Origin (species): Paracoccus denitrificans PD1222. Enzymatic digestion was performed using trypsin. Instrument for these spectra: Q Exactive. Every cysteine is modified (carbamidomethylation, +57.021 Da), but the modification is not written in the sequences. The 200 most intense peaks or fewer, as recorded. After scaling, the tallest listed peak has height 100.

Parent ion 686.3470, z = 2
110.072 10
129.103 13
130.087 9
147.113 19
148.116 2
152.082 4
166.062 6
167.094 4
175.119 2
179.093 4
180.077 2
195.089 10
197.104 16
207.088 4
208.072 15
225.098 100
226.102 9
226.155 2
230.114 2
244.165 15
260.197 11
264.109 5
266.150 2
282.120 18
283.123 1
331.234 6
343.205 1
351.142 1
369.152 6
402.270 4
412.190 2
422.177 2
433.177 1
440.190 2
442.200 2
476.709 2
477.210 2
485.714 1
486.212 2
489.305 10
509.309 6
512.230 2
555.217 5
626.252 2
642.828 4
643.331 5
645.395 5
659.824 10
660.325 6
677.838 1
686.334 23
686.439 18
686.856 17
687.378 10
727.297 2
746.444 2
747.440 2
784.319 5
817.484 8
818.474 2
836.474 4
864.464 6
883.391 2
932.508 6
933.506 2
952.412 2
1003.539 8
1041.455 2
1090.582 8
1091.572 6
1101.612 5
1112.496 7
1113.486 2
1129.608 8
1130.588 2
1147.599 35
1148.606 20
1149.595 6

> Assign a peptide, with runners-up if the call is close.
SHGSADATGVSAAIK 99%

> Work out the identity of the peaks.
y1 at 147.11 | y2 at 260.20 | y3 at 331.23 | y4 at 402.27 | y5 at 489.31 | y7 at 645.40 | y8 at 746.44 | y9 at 817.48 | y10 at 932.51 | y11 at 1003.54 | y12 at 1090.58 | y13 at 1147.60 | y14²⁺ at 642.83 | b2 at 225.10 | b3 at 282.12 | b4 at 369.15 | b5 at 440.19 | b6 at 555.22 | b7 at 626.25 | b8 at 727.30 | b9 at 784.32 | b10 at 883.39 | b10²⁺ at 442.20 | b11²⁺ at 485.71 | b12 at 1041.46 | b13 at 1112.50 | y1-H2O at 129.10 | y1-NH3 at 130.09 | y13-NH3 at 1130.59 | b2-H2O at 207.09 | b3-H2O at 264.11 | b4-H2O at 351.14 | b5-H2O at 422.18 | b11-H2O at 952.41 | b11-H2O²⁺ at 476.71 | b12-H2O²⁺ at 512.23 | a2 at 197.10 | parent-NH3²⁺ at 677.84 | int(HG-CO) at 167.09 | int(HG) at 195.09 | int(ATG) at 230.11 | immonium H at 110.07 | y1+i at 148.12 | b2+i at 226.10 | b3+i at 283.12 | b11-H2O²⁺+i at 477.21 | y14²⁺+i at 643.33 | y10+i at 933.51 | y13+i at 1148.61

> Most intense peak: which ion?
The peak at m/z 225.098 is the ion b2, which here means the first 2 residues (SH), charge 1+.

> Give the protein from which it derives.
Phosphate acyltransferase (plsX, A1B363), residues 319 to 333.

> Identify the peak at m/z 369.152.
The ion b4 accounts for m/z 369.152: the first 4 residues (SHGS), charge 1+.

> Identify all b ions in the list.
b2, b3, b4, b5, b6, b7, b8, b9, b10, b11, b12 and b13.